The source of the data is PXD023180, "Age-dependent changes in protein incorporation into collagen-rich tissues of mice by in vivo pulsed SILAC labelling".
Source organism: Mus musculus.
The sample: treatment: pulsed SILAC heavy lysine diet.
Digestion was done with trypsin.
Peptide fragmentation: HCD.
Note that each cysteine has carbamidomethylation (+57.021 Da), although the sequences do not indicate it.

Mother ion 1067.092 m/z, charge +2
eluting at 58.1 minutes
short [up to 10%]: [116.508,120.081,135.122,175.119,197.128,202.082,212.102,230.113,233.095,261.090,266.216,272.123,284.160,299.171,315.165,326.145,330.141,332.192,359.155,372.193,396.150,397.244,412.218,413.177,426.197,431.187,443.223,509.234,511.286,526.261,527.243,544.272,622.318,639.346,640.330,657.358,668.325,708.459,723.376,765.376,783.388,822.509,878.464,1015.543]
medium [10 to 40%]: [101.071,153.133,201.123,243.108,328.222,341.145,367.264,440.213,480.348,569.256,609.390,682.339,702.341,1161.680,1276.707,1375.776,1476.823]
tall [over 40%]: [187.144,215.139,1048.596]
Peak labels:
y1 +K[+6.0201]	153.13
y2 +L	266.22
y3 +T	367.26
y4 +I	480.35
y5 +E	609.39
y6 +V	708.46
y7 +N	822.51
y9 +PE	1048.60
y10 +I	1161.68
y11 +D	1276.71
y12 +V	1375.78
y13 +T	1476.82
b2 +TI	215.14
b3 +L	328.22
b6 +SNQ	657.36
y1-H2O	135.12
b2-H2O	197.13
b4-H2O	397.24
b5-H2O	511.29
b6-H2O	639.35
b6-NH3	640.33
a2	187.14
int LS	201.12
int SN	202.08
int QT-H2O	212.10
int QT	230.11
int NQ	243.11
int LSN	315.17
int SNQ	330.14
int PEN	341.15
int SNQT	431.19
int PENV	440.21
int LSNQ	443.22
int PENVE	569.26
int PENVEI	682.34
imm Q	101.07
Possible sequences:
- TILSNQTVDIPENVEITLK[+6.0201] (secure)
Modifications: a heavy SILAC label on K19
Share of listed intensity explained: 77%